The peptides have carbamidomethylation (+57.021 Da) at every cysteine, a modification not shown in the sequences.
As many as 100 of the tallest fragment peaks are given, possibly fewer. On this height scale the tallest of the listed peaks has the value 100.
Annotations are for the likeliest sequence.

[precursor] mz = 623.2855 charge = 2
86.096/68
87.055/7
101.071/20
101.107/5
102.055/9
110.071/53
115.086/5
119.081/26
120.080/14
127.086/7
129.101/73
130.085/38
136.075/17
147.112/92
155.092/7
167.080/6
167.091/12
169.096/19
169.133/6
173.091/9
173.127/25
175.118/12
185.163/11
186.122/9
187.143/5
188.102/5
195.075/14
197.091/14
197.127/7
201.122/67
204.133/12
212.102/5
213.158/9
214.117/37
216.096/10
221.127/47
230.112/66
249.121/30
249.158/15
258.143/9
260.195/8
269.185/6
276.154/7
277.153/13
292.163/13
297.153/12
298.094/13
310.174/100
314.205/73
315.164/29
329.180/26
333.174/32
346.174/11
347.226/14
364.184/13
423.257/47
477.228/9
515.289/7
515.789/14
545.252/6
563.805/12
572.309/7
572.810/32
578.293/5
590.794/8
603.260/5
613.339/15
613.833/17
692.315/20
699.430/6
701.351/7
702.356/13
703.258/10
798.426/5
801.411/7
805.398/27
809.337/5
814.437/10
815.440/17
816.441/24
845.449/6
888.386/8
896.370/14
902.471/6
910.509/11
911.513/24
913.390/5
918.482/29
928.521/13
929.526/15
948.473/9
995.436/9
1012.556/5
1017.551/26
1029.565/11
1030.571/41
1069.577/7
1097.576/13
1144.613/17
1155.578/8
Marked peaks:
m/z 147.112: y1+ +K
m/z 204.133: y2+ +G
m/z 333.174: y3+ +E
m/z 801.411: y8+
m/z 948.473: y9+ +F
m/z 298.094: b2+ +HC
m/z 703.258: b6+
m/z 913.390: b8+ +PI
m/z 129.101: y1-H2O+
m/z 130.085: y1-NH3+
m/z 186.122: y2-H2O+
m/z 315.164: y3-H2O+
m/z 896.370: b8-NH3+
m/z 86.096: immonium L/I
m/z 87.055: immonium N
m/z 101.107: immonium K
m/z 102.055: immonium E
m/z 110.071: immonium H
m/z 120.080: immonium F
Possible identities: {"HCFSNGPIEGK": 0.99}
Modified residues: only the fixed ones | Molecular formula: C53H80N16O17S | Species: Sparus aurata | Measured neutral mass: 1244.556 Da | Order taken from the database: H1-C2, S4-G6, P7-I8

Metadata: The specimen is from Sparus aurata. Experimental condition: material: skin mucus; treatment: repeated net-handling. Cleaved with trypsin. The instrument used was Q Exactive.